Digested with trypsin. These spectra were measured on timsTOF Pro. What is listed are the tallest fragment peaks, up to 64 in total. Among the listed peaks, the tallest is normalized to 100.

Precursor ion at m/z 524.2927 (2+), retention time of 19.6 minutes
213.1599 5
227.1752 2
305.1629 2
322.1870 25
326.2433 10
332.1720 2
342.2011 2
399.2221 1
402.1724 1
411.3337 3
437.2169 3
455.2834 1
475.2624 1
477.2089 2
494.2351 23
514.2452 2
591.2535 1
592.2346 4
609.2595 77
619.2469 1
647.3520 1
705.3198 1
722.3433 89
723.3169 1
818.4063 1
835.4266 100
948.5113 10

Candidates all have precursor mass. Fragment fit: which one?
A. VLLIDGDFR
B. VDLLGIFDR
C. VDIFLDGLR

Final answer: A, VLLIDGDFR. For the b and y ions, the match counts are 9 for A, 2 for B and 2 for C.

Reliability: 0.99
Explained peaks: 213.1599 (b2), 227.1752 (internal LL), 305.1629 (y2-NH3), 322.1870 (y2), 326.2433 (b3), 342.2011 (internal LID), 399.2221 (internal LIDG), 437.2169 (y3), 455.2834 (internal LLID), 477.2089 (y4-NH3), 494.2351 (y4), 591.2535 (y5-H2O), 592.2346 (y5-NH3), 609.2595 (y5), 705.3198 (y6-NH3), 722.3433 (y6), 818.4063 (y7-NH3), 835.4266 (y7), 948.5113 (y8)